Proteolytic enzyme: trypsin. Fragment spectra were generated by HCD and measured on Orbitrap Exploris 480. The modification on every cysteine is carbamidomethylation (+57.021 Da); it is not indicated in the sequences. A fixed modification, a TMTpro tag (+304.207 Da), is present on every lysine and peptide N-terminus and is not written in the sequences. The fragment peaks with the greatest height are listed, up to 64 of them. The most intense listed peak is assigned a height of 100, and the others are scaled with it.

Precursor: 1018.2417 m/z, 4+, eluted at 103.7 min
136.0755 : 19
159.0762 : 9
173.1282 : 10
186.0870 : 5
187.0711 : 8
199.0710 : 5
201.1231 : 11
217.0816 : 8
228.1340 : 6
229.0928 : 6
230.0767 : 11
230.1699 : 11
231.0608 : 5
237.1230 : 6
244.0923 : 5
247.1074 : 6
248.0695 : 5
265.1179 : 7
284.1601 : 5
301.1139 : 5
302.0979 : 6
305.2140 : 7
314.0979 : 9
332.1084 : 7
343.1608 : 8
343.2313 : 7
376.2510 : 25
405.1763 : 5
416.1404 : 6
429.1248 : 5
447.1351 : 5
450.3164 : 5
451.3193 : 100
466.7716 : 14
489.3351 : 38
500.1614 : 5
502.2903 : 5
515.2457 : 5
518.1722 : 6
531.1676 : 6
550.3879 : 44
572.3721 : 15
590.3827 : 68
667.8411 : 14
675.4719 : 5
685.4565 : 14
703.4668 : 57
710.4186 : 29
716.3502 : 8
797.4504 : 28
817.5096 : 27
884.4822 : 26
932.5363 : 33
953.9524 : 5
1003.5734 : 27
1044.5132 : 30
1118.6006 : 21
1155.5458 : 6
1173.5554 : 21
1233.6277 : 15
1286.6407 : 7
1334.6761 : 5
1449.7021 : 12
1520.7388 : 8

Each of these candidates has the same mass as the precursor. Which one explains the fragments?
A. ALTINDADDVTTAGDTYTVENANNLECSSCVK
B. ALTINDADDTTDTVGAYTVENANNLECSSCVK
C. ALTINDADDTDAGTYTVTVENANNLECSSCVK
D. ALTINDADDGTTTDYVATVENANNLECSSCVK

Option: C; peptide: ALTINDADDTDAGTYTVTVENANNLECSSCVK. Matched ions (b and y): 17 for A, 18 for B, 20 for C and 17 for D.

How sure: secure, 99%
Annotation: immonium Y (136.08), internal GT (159.08), internal TV-CO (173.13), internal NA (186.09), internal DA (187.07), internal DT-H2O (199.07), internal TV (201.12), internal DT (217.08), internal IN (228.13), internal NN (229.09), internal ND (230.08), internal DD (231.06), internal TY-CO (237.12), internal EN (244.09), internal TY-H2O (247.11), internal CS (248.07), internal TY (265.12), internal NDA (301.11), internal DAD (302.10), cleaved tag (305.21), internal DDT-H2O (314.10), internal DDT (332.11), internal IND (343.16), b1 (376.25), internal NDAD (416.14), internal DDTD (447.14), y1 (451.32), b2 (489.34), y2 (550.39), b3-H2O (572.37), b3 (590.38), a4 (675.47), b4-H2O (685.46), b4 (703.47), y3 (710.42), y4 (797.45), b5 (817.51), y5 (884.48), b6 (932.54), b7 (1003.57), y6 (1044.51), b8 (1118.60), y7-H2O (1155.55), y7 (1173.56), b9 (1233.63), y8 (1286.64), b10 (1334.68), b11 (1449.70), b12 (1520.74)